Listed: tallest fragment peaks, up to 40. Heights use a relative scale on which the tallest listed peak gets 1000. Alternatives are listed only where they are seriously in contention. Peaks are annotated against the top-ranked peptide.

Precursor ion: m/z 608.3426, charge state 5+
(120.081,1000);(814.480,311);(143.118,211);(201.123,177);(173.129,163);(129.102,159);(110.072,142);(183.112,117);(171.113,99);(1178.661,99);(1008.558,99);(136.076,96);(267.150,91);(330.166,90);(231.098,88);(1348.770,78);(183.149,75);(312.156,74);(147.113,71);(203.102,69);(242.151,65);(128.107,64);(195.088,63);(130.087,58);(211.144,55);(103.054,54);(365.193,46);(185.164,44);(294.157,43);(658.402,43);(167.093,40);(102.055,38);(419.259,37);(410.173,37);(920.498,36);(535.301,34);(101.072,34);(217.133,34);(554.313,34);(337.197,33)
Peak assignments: 101.072 immonium Q | 102.055 immonium E | 110.072 immonium H | 120.081 immonium F | 129.102 y1-H2O+ | 130.087 y1-NH3+ | 143.118 int(GL-CO) | 147.113 y1+ | 167.093 int(GH-CO) | 171.113 int(GL) | 173.129 a2+ | 183.112 b2-H2O+ | 183.149 int(LP-CO) | 195.088 int(GH) | 201.123 b2+ | 203.102 int(TE-CO) | 211.144 int(LP) | 231.098 int(TE) | 242.151 int(LQ) | 294.157 int(VGH) | 312.156 b3-H2O+ | 330.166 b3+ | 365.193 int(AVGH) | 419.259 y4+ | 554.313 y11++ | 814.480 y8+ | 1008.558 y10+ | 1178.661 y12+ | 1348.770 y14+
Proposed peptides:
#1 VTEVLQTPDHVLPLFGLAVGHPANLSGKK	0.90
Molecular formula: C139H225N37O39
Monoisotopic mass: 3036.6760 Da
Explained intensity: 87%
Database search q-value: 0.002
From protein: FMN reductase (NADPH) (nfrA1, P39605)
Location: 145-173
Organism: Bacillus subtilis
Order taken from the database: V1-T2, V4-F15, G16-L17, G20-H21, P22-L25, S26-K28

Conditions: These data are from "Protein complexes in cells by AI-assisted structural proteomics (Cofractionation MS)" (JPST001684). Derived from Bacillus subtilis subsp. subtilis str. 168. The sample: strain: 168. Proteins were proteolysed with trypsin. The data come from Q Exactive.